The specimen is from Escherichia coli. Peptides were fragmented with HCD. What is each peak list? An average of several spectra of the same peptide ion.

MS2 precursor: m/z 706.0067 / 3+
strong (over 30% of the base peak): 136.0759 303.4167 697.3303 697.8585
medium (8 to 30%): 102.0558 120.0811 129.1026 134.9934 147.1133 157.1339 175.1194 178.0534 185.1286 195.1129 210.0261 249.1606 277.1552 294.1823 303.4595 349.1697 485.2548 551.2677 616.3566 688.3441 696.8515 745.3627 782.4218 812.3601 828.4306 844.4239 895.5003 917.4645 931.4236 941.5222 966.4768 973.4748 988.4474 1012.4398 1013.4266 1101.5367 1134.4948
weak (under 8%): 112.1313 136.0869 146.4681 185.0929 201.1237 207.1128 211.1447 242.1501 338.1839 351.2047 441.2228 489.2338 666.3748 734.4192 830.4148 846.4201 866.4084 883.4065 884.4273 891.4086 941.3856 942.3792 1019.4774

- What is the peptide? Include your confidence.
  IKNM[Oxidation]LPDLYAEDPDFYR (very high)

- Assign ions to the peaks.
  175.1194: y1; 338.1839: y2; 485.2548: y3; 697.3303: y5; 349.1697: y5++; 812.3601: y6; 1012.4398: y8; 616.3566: b5; 828.4306: b7; 941.5222: b8; 489.2338: internal PDLY; 102.0558: Imm-E; 120.0811: Imm-F; 136.0759: Imm-Y; 1013.4266: y8 13C